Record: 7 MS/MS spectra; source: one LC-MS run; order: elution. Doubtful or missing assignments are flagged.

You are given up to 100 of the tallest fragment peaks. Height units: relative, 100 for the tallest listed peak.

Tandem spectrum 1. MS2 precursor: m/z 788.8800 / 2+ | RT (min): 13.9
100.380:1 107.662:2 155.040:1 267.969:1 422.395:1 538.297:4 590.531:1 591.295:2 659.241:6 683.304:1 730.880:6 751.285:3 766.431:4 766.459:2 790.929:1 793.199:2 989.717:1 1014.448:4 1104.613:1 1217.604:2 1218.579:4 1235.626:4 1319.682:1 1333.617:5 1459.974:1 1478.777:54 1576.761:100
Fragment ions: 659.241 y5 | 1218.579 b10 | 1333.617 b11 | 1576.761 prec
Ranking:
1. RESLVHVPGY[Phospho]DPK [very likely]
Share of listed intensity explained: 53%

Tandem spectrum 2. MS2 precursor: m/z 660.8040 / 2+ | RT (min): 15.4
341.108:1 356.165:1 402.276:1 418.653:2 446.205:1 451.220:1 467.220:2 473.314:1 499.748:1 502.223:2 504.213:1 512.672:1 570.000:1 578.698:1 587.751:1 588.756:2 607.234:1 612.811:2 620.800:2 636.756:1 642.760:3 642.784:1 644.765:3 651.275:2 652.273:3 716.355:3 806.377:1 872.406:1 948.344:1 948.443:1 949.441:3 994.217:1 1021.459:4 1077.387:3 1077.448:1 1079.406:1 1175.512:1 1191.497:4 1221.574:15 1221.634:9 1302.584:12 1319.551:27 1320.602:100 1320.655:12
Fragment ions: 402.276 y3 | 473.314 y4 | 716.355 y5 | 948.443 y7 | 504.213 b4 | 587.751 b9++ | 1320.602 prec
Ranking:
1. KEDMTY[Phospho]AVRK [very likely]
Share of listed intensity explained: 45%

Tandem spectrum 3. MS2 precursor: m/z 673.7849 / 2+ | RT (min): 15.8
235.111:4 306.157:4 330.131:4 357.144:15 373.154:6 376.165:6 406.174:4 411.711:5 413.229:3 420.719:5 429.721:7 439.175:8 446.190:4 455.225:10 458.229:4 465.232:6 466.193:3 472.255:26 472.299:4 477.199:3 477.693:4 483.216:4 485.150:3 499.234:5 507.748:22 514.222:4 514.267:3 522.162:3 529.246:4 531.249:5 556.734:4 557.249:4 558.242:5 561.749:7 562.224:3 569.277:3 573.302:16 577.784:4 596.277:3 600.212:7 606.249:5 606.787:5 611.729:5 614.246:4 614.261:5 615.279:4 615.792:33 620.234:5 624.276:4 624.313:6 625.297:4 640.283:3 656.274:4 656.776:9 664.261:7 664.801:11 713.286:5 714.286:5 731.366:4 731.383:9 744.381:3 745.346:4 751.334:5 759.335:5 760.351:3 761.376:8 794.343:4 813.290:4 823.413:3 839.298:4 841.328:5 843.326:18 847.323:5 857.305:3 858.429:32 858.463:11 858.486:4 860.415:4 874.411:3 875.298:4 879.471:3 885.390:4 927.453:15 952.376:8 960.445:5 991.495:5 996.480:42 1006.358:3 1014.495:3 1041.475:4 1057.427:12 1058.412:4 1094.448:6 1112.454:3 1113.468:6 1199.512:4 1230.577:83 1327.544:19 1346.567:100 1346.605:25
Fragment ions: 472.255 y4 | 573.302 y5 | 761.376 y7 | 858.429 y8 | 429.721 y8++ | 1112.454 y10 | 556.734 y10++ | 235.111 b2 | 455.225 y4-NH3 | 420.719 y8-H2O++ | 927.453 y9-H3PO4 | 1014.495 y10-H3PO4 | 1094.448 y10-H2O | 507.748 y10-H3PO4++ | 857.305 b8-H2O | 874.411 b9-H3PO4 | 1346.567 prec
Ranking:
1. AYSS[Phospho]PSTTPEAR [very likely]
Share of listed intensity explained: 31%

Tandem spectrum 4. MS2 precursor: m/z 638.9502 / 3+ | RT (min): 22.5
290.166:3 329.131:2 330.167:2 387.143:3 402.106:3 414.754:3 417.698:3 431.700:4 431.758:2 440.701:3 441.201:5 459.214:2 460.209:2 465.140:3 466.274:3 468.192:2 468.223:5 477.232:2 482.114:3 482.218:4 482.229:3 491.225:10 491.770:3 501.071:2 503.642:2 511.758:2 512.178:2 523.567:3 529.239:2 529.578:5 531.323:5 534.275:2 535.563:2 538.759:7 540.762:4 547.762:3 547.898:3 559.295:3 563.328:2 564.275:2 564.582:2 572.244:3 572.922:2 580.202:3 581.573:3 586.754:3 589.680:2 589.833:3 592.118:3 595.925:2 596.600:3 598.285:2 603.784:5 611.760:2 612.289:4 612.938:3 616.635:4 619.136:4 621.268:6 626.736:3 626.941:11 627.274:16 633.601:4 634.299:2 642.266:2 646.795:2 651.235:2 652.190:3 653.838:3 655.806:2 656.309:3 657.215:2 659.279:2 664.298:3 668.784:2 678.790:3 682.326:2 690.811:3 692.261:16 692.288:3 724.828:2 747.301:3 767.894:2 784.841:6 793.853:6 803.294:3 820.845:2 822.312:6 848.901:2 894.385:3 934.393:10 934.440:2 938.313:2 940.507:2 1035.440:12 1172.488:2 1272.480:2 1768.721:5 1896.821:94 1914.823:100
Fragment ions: 692.261 y5 | 934.393 y7 | 1035.440 y8 | 586.754 y9++ | 724.828 y11++ | 529.239 y12+++ | 440.701 b7++ | 491.225 b8++ | 547.762 b9++ | 612.289 b10++ | 655.806 b11++ | 1768.721 b14 | 803.294 y6-H2O | 659.279 y10-H2O++ | 784.841 y12-NH3++ | 431.700 b7-H2O++ | 482.218 b8-H2O++ | 538.759 b9-H2O++ | 646.795 b11-H2O++ | 1914.823 prec | 656.309 b11++ isotope
Ranking:
1. EAEHLYHTLESSY[Phospho]QK [near certain]
Share of listed intensity explained: 37%

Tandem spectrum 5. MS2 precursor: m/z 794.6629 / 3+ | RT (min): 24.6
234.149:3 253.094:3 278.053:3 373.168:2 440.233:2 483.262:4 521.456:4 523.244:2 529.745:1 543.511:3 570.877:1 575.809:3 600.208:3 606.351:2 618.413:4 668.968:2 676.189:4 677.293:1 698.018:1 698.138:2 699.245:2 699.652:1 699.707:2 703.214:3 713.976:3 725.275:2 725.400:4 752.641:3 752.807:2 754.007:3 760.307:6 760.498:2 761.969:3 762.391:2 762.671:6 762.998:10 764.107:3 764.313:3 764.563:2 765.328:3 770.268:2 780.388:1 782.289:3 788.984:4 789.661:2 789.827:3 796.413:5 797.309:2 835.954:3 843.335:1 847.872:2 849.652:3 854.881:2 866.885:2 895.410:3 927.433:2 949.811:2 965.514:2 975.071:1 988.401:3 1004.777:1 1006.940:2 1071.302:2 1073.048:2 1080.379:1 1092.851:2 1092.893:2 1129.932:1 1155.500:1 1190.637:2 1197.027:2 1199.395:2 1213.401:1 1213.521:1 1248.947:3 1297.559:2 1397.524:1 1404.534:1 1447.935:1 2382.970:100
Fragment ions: 234.149 y2 | 677.293 y5 | 764.313 y6 | 373.168 b3 | 760.307 b6 | 988.401 b8 | 1155.500 b11-H2O | 788.984 prec-NH3+++
Ranking:
1. DKEEEEEVAGGDC[Carbamidomethyl]IGSTVY[Phospho]SK [toss-up]
2. DKEEEEEVAGGDC[Carbamidomethyl]IGST[Phospho]VYSK [long shot]
3. DKEEEEEVAGGDC[Carbamidomethyl]IGSTVYS[Phospho]K [long shot]
4. DKEEEEEVAGGDC[Carbamidomethyl]IGS[Phospho]TVYSK [long shot]
The site of the modification is ambiguous.

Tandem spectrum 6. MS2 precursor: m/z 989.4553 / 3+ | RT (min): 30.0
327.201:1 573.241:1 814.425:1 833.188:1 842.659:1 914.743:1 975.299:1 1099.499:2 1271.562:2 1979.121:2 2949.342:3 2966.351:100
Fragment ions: 573.241 y10++ | 1099.499 y19++ | 327.201 b3 | 2966.351 prec
Ranking:
1. NIVVDDITEQKPEPQDDGKSTES[Phospho]DVK [long shot]
2. NIVVDDITEQKPEPQDDGKS[Phospho]TESDVK [long shot]
3. NIVVDDITEQKPEPQDDGKST[Phospho]ESDVK [long shot]
The site of the modification is ambiguous.

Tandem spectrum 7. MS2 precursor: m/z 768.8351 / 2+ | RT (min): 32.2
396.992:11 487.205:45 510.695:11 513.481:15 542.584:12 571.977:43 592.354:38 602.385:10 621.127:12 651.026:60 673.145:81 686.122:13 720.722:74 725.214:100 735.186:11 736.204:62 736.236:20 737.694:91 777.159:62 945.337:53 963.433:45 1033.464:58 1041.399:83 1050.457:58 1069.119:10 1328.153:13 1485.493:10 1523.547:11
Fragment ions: 592.354 y5 | 963.433 y7 | 1050.457 y8 | 487.205 b4 | 945.337 b7 | 1041.399 b8-NH3
Ranking:
1. EEEVSY[Phospho]QLAFNK [very likely]
Share of listed intensity explained: 29%

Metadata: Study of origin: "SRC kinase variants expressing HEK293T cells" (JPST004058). The biological material was derived from Homo sapiens. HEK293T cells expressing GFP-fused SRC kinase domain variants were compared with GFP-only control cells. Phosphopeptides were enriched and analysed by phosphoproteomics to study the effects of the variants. Conditions of this sample: strain: HEK293T; material: cell lysate; extract: TiO2 phosphopeptide enrichment. Proteins were subjected to digestion with trypsin.